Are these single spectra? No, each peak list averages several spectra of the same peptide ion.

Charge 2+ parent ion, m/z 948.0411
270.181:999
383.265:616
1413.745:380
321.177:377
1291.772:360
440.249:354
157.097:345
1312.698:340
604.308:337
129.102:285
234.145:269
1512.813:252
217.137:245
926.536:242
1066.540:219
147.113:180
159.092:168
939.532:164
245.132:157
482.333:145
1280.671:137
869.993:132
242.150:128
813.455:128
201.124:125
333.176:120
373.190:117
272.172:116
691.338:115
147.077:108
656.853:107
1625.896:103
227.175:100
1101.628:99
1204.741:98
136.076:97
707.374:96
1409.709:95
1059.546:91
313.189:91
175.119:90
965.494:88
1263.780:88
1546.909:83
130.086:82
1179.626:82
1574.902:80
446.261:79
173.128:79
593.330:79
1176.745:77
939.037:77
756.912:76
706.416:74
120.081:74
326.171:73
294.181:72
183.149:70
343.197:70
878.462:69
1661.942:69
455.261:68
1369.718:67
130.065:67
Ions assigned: a1 129.102; y1-NH3 130.086; y1 147.113; b1 157.097; imm(W) 159.092; internal-VT-CO 173.128; internal-VT 201.124; internal-LL 227.175; y2 234.145; b2 270.181; y3 321.177; b3 383.265; b4 482.333; y5 604.308; y12++ 656.853; y6 691.338; y13++ 707.374; y14++ 756.912; y15++ 813.455; y16++ 869.993; parent-H2O++ 939.037; parent-NH3++ 939.532; y10 1059.546; a11 1176.745; b11 1204.741; a12 1263.780; b12 1291.772; y12 1312.698; y13 1413.745; y14 1512.813; a14 1546.909; b14 1574.902; y15 1625.896; b15 1661.942
Interpretation: [Carbamyl]-LLLVTPRPGTISPWSSK - 99%
PTMs: carbamylation on the N-terminus; Share of listed intensity explained: 67%; Cleavages seen: 11 of 16; Protein: Phosphoribosylformylglycinamidine synthase (purL, P15254); Position in protein: 74-90; Protein's organism: Escherichia coli; Residues the ladder does not order: P6-R7, P8-I11, P13-W14

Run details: Sample: Escherichia coli. How were the ions fragmented? By HCD.